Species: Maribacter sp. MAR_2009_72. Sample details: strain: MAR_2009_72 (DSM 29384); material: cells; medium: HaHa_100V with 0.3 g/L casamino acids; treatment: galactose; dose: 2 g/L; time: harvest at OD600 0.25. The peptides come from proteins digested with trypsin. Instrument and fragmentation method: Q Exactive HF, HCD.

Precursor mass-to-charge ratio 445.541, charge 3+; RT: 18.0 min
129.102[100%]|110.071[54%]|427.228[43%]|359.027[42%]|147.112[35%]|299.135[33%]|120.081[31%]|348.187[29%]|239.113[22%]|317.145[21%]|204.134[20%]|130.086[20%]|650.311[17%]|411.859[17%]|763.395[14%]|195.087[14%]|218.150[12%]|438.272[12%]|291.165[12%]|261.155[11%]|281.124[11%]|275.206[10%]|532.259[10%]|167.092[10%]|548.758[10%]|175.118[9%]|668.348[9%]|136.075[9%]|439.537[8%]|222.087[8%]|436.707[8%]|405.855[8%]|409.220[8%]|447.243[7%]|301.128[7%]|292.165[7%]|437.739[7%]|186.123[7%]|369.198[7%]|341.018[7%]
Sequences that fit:
1. THDDGSFHYKK | 80%
What each peak is: H immonium = 110.071; F immonium = 120.081; y1-18 = 129.102; y1-17 = 130.086; Y immonium = 136.075; y1 = 147.112; b2 = 239.113; y2 = 275.206; y10(3+) = 411.859; y3 = 438.272; precursor-18(3+) = 439.537; y9(2+) = 548.758